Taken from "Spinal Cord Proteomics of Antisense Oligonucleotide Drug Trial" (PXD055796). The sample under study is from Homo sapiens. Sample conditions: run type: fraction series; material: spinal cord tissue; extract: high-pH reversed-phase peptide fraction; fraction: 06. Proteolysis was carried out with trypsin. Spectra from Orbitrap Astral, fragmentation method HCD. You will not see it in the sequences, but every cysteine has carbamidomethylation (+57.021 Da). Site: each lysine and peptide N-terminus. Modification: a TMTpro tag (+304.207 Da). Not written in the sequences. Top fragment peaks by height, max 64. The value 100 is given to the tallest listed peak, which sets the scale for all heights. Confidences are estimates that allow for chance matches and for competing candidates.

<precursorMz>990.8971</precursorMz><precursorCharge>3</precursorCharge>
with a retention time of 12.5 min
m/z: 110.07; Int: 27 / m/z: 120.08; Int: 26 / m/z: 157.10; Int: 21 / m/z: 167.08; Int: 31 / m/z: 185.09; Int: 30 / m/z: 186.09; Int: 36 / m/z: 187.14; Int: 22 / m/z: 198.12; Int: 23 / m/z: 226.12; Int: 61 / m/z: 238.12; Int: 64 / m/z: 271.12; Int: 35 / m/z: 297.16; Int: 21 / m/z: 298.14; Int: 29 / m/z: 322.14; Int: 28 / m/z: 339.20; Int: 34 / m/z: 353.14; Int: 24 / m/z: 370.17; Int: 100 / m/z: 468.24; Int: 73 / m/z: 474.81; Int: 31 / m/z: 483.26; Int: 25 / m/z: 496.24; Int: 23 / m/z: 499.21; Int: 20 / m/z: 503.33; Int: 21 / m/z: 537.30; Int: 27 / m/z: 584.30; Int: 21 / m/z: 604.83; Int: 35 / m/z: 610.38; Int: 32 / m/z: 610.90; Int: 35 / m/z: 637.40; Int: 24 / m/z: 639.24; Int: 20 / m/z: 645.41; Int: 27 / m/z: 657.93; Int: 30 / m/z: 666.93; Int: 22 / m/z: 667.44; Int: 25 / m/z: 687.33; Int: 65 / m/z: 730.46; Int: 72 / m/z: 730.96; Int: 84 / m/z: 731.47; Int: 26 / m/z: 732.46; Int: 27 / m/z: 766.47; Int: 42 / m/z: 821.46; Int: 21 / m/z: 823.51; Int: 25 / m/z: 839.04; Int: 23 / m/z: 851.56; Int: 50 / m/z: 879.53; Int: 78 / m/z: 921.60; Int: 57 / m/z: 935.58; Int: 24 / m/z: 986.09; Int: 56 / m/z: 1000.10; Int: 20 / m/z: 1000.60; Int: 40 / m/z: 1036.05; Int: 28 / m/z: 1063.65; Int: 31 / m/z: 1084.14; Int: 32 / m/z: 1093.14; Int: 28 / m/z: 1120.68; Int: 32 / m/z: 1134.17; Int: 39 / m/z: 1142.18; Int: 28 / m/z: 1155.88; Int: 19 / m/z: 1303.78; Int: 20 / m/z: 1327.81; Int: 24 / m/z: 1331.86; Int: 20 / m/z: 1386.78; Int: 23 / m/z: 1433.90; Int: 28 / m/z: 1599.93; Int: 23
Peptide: GGKPGLTIQAPQLEVSVPSANIEG, probability 90%
Mass error: +0.4 ppm
Share of listed intensity explained: 37%
Cleavages seen: 11 of 23
Precursor neutral mass: 2969.669 Da
Stretches of unproven order: G1-K3, L6-T7, P11-L13, V15-S16, P18-G24
Assigned peaks:
m/z: 110.07; Int: 27 (unassigned) / m/z: 120.08; Int: 26 (unassigned) / m/z: 157.10; Int: 21 (unassigned) / m/z: 167.08; Int: 31 (unassigned) / m/z: 185.09; Int: 30 (unassigned) / m/z: 186.09; Int: 36 (unassigned) / m/z: 187.14; Int: 22 (unassigned) / m/z: 198.12; Int: 23 (unassigned) / m/z: 226.12; Int: 61 (unassigned) / m/z: 238.12; Int: 64 (unassigned) / m/z: 271.12; Int: 35 (unassigned) / m/z: 297.16; Int: 21 (internal QAP) / m/z: 298.14; Int: 29 (unassigned) / m/z: 322.14; Int: 28 (unassigned) / m/z: 339.20; Int: 34 (internal PQL) / m/z: 353.14; Int: 24 (unassigned) / m/z: 370.17; Int: 100 (internal PSAN) / m/z: 468.24; Int: 73 (internal PQLE) / m/z: 474.81; Int: 31 (b4++) / m/z: 483.26; Int: 25 (internal PSANI) / m/z: 496.24; Int: 23 (unassigned) / m/z: 499.21; Int: 20 (unassigned) / m/z: 503.33; Int: 21 (b5++) / m/z: 537.30; Int: 27 (unassigned) / m/z: 584.30; Int: 21 (unassigned) / m/z: 604.83; Int: 35 (unassigned) / m/z: 610.38; Int: 32 (b7++) / m/z: 610.90; Int: 35 (unassigned) / m/z: 637.40; Int: 24 (unassigned) / m/z: 639.24; Int: 20 (unassigned) / m/z: 645.41; Int: 27 (unassigned) / m/z: 657.93; Int: 30 (b8-H2O++) / m/z: 666.93; Int: 22 (b8++) / m/z: 667.44; Int: 25 (unassigned) / m/z: 687.33; Int: 65 (y7) / m/z: 730.46; Int: 72 (unassigned) / m/z: 730.96; Int: 84 (b9++) / m/z: 731.47; Int: 26 (unassigned) / m/z: 732.46; Int: 27 (unassigned) / m/z: 766.47; Int: 42 (b10++) / m/z: 821.46; Int: 21 (unassigned) / m/z: 823.51; Int: 25 (unassigned) / m/z: 839.04; Int: 23 (unassigned) / m/z: 851.56; Int: 50 (b3) / m/z: 879.53; Int: 78 (unassigned) / m/z: 921.60; Int: 57 (unassigned) / m/z: 935.58; Int: 24 (b13++) / m/z: 986.09; Int: 56 (unassigned) / m/z: 1000.10; Int: 20 (b14++) / m/z: 1000.60; Int: 40 (b14++ iso1) / m/z: 1036.05; Int: 28 (unassigned) / m/z: 1063.65; Int: 31 (unassigned) / m/z: 1084.14; Int: 32 (b16-H2O++) / m/z: 1093.14; Int: 28 (b16++) / m/z: 1120.68; Int: 32 (unassigned) / m/z: 1134.17; Int: 39 (b17-NH3++) / m/z: 1142.18; Int: 28 (unassigned) / m/z: 1155.88; Int: 19 (unassigned) / m/z: 1303.78; Int: 20 (unassigned) / m/z: 1327.81; Int: 24 (unassigned) / m/z: 1331.86; Int: 20 (unassigned) / m/z: 1386.78; Int: 23 (unassigned) / m/z: 1433.90; Int: 28 (unassigned) / m/z: 1599.93; Int: 23 (unassigned)